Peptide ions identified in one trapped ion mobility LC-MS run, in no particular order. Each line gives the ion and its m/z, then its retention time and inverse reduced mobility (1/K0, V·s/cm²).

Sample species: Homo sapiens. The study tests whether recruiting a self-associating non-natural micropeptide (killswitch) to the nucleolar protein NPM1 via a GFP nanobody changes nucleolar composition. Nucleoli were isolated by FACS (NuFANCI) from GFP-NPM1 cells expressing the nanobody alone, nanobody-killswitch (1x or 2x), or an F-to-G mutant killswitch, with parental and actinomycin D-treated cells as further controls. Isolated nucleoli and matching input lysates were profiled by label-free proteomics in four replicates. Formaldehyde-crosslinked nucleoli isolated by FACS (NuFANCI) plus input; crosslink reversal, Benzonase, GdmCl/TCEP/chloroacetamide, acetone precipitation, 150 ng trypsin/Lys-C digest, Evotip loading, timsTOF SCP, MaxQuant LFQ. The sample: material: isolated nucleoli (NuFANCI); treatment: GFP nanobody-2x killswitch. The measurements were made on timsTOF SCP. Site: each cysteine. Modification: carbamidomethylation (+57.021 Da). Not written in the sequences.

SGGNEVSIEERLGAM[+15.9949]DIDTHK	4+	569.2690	28.9	0.797
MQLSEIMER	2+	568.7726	35.3	0.890
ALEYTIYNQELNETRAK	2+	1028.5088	32.8	1.246
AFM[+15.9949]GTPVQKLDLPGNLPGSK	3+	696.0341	39.9	0.891
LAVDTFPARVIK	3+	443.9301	35.3	0.761
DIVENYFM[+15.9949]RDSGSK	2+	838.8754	31.7	1.057
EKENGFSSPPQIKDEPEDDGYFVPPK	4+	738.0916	35.0	0.892
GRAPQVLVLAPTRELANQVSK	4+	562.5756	37.8	0.833
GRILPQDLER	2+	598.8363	24.6	0.911
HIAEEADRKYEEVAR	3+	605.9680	16.0	0.853
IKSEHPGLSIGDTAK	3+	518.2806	18.4	0.789
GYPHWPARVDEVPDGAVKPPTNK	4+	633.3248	31.5	0.930
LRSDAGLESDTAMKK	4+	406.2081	15.5	0.719
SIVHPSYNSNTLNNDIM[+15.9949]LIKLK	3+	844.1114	41.7	0.993
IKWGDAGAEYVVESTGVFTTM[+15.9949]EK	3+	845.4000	45.7	0.958
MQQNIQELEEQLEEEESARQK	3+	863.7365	40.5	1.071
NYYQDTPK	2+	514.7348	14.1	0.861
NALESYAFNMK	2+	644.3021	36.7	0.952
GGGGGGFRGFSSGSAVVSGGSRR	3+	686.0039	23.3	0.975
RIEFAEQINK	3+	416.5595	24.1	0.721
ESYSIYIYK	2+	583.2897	33.9	0.916
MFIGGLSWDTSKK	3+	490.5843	40.3	0.808
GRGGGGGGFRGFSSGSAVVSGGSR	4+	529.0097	23.0	0.844